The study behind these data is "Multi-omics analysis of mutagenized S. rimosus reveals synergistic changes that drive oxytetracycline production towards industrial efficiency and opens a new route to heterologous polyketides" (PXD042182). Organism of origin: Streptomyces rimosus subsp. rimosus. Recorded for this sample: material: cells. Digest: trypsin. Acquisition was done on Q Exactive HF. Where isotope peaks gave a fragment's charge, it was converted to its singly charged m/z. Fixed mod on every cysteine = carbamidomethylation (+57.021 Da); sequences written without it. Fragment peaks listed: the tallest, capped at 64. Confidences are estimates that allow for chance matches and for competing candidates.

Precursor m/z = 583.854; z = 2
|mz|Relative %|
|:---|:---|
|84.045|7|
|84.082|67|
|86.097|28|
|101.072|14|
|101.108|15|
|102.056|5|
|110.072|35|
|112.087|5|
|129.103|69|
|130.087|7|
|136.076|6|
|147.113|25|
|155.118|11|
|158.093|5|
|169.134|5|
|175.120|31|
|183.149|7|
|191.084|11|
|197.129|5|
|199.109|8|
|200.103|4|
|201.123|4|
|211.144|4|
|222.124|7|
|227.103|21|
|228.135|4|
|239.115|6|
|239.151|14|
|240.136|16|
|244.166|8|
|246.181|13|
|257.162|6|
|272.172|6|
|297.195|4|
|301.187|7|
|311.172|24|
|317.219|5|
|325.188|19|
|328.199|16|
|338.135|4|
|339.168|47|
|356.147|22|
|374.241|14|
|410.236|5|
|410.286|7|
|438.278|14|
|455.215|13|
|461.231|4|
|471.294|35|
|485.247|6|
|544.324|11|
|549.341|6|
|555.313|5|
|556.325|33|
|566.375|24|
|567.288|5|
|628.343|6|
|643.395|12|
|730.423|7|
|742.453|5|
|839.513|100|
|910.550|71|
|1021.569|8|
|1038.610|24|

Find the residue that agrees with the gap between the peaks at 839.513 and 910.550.
Observed 71.037, residue mass 71.037, matched to alanine (A).

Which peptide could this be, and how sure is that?
KQAPVVAANLR
Assignment confidence: 0.99
Runners-up: none

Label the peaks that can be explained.
175.120 y1 | 544.324 y5 | 643.395 y6 | 742.453 y7 | 839.513 y8 | 910.550 y9 | 1038.610 y10 | 257.162 b2 | 328.199 b3 | 158.093 y1-NH3 | 239.151 b2-H2O | 240.136 b2-NH3 | 311.172 b3-NH3 | 101.108 a1 | 84.045 imm. Q-NH3 | 84.082 imm. K-NH3 | 86.097 imm. L/I | 101.072 imm. Q | 112.087 imm. R-NH3

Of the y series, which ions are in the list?
y1, y5, y6, y7, y8, y9 and y10.

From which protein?
Sulfide dehydrogenase (Flavocytochrome c) flavoprotein chain (fccB, A0ABY3Z4M0), residues 316 to 326.